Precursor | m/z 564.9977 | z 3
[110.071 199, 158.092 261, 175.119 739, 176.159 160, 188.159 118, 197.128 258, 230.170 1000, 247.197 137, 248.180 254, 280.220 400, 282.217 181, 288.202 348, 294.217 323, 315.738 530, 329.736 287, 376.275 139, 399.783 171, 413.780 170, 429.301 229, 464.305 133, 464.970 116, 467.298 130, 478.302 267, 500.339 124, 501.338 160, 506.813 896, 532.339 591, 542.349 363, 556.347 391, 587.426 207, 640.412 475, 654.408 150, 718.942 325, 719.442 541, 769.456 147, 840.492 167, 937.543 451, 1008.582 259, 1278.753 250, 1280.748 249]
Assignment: (+229.16)-K(+229.16)APAEGVLT(+79.97)LR
Conf.: firm, 99%
Chemical formula: C67[13C]8H132N17[15N]2O22P | Theoretical neutral mass: 1691.9741 Da | Cleavages seen: 8 of 10 | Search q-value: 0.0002 | Protein match: Epidermal growth factor receptor kinase substrate 8-like protein 2 (EPS8L2, Q9H6S3) | Protein positions: 295-305 | Taxon: Homo sapiens
What each peak is: 230.170: intact tag; 506.813: b6^2; 175.119: y1; 532.339: prec-98^3; 640.412: y6-98; 937.543: y9-98; 556.347: b7^2; 288.202: y2; 294.217: b1^2; 329.736: b2^2; 478.302: b5^2; 158.092: y1-17; 1008.582: y10-98; 587.426: b1; 413.780: b4^2; 840.492: y8-98; 654.408: b9-98^2; 769.456: y7-98

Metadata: Sample source (organism): Homo sapiens. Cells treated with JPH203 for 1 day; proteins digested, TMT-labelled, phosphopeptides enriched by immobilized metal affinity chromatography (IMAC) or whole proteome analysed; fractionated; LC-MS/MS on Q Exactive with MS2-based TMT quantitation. The proteins were cleaved with trypsin. The mass spectrometer used for acquisition was Q Exactive.